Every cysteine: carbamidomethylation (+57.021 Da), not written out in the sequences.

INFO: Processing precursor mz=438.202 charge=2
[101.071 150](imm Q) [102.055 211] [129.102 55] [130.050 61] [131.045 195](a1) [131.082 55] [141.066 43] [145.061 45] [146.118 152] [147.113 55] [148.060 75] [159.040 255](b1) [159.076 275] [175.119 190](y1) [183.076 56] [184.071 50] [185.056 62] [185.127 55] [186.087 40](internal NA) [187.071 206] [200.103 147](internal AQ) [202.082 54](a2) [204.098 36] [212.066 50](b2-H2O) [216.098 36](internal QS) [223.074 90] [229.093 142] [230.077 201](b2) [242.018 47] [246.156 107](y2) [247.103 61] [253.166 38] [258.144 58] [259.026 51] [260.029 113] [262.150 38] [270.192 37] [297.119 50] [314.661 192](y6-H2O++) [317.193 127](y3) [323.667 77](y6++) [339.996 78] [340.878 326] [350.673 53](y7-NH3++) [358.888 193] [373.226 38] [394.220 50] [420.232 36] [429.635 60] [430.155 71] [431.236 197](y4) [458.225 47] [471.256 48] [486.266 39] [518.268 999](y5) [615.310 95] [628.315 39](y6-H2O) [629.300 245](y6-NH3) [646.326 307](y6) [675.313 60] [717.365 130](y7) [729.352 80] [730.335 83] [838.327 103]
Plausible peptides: {"(carb)-DAQSNAAR": "99%"}
Molecular formula: C32H54N14O15; Calculated mass: 874.3893 Da; Explained intensity: 51%; Cleavages seen: 7 of 7; Protein: ATP-dependent RNA helicase A (DHX9, Q08211); Residues whose order the peaks leave open: none

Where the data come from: The sample under study is from Homo sapiens. Sample details: material: cells; strain: 143B.TK- and its rho0 derivative (mixed); method: SILAC labelling, Q Exactive; silac mix: rho0 cells versus parental 143B.TK- cells. Digestion of the proteins employed trypsin. MS2 fragmentation method: HCD.